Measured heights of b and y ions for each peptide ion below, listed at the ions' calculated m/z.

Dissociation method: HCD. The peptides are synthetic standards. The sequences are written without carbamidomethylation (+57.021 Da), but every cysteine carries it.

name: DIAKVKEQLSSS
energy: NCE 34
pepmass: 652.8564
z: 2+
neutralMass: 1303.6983
peak_list:
  106.050: 10  # y1
  193.082: 47  # y2
  229.118: 100  # b2
  280.114: 14  # y3
  300.155: 22  # b3
  392.732: 1  # b7 2+
  393.198: 4  # y4
  428.250: 15  # b4
  456.761: 6  # b8 2+
  503.282: 12  # y9 2+
  513.303: 9  # b9 2+
  521.257: 4  # y5
  527.319: 35  # b5
  538.801: 18  # y10 2+
  556.819: 11  # b10 2+
  595.343: 5  # y11 2+
  600.335: 7  # b11 2+
  650.299: 2  # y6
  655.414: 4  # b6
  778.394: 26  # y7
  784.456: 7  # b7
  877.463: 30  # y8
  912.515: 11  # b8
  1005.557: 18  # y9
  1025.599: 9  # b9
  1076.595: 23  # y10
  1112.631: 5  # b10

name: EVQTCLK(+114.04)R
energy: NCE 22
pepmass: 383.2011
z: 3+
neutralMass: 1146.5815
peak_list:
  175.119: 18  # y1
  209.132: 7  # y2 2+
  229.118: 5  # b2
  265.674: 16  # y3 2+
  345.689: 43  # y4 2+
  357.177: 3  # b3
  396.213: 100  # y5 2+
  417.257: 38  # y2
  460.243: 27  # y6 2+
  530.341: 44  # y3
  690.372: 16  # y4
  791.419: 4  # y5

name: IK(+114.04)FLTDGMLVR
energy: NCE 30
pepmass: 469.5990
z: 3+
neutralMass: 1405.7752
peak_list:
  175.119: 22  # y1
  194.139: 4  # y3 2+
  259.660: 3  # y4 2+
  274.187: 37  # y2
  356.229: 7  # b2
  359.218: 3  # b5 2+
  387.271: 100  # y3
  503.298: 19  # b3
  518.312: 25  # y4
  575.333: 64  # y5
  616.382: 16  # b4
  690.360: 51  # y6
  717.429: 5  # b5
  791.408: 15  # y7
  889.478: 11  # b7
  904.492: 3  # y8
  1020.518: 2  # b8

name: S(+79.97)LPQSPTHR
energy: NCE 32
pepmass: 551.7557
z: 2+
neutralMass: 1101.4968
peak_list:
  175.119: 5  # y1
  312.178: 1  # y2
  363.188: 1  # y6 2+
  411.714: 100  # y7 2+
  468.257: 3  # y8 2+
  510.278: 14  # y4
  597.310: 29  # y5
  725.369: 23  # y6
  822.422: 25  # y7

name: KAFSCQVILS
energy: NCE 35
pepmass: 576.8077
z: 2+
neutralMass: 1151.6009
peak_list:
  106.050: 10  # y1
  200.139: 3  # b2
  219.134: 38  # y2
  347.208: 8  # b3
  361.668: 18  # b6 2+
  411.202: 6  # b7 2+
  434.240: 5  # b4
  467.744: 2  # b8 2+
  524.286: 1  # b9 2+
  594.270: 13  # b5
  722.329: 58  # b6
  821.397: 100  # b7
  934.482: 55  # b8

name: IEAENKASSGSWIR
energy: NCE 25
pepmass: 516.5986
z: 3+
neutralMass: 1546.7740
peak_list:
  175.119: 2  # y1
  243.134: 22  # b2
  314.171: 2  # b3
  474.282: 1  # y3
  496.270: 1  # y9 2+
  553.291: 8  # y10 2+
  561.314: 1  # y4
  617.812: 6  # y11 2+
  618.336: 4  # y5
  653.331: 100  # y12 2+
  705.368: 4  # y6
  717.852: 48  # y13 2+
  792.400: 8  # y7
  863.437: 7  # y8

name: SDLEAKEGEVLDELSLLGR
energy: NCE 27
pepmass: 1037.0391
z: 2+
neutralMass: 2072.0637
peak_list:
  175.119: 11  # y1
  203.066: 4  # b2
  232.140: 38  # y2
  316.150: 28  # b3
  345.224: 24  # y3
  445.193: 52  # b4
  458.309: 13  # y4
  516.230: 61  # b5
  545.341: 30  # y5
  644.325: 18  # b6
  658.425: 25  # y6
  708.330: 2  # b13 2+
  773.368: 74  # b7
  779.428: 53  # y14 2+
  787.467: 52  # y7
  814.946: 78  # y15 2+
  830.389: 15  # b8
  879.468: 20  # y16 2+
  902.494: 46  # y8
  936.010: 85  # y17 2+
  959.432: 26  # b9
  993.523: 5  # y18 2+
  1015.578: 65  # y9
  1058.500: 22  # b10
  1114.647: 44  # y10
  1171.584: 12  # b11
  1243.689: 15  # y11
  1286.611: 18  # b12
  1300.711: 100  # y12
  1415.654: 5  # b13
  1429.753: 94  # y13
  1528.738: 6  # b14
  1557.848: 24  # y14
  1615.770: 3  # b15
  1628.885: 14  # y15
  1728.854: 4  # b16
  1757.928: 3  # y16
  1841.938: 7  # b17
  1898.959: 1  # b18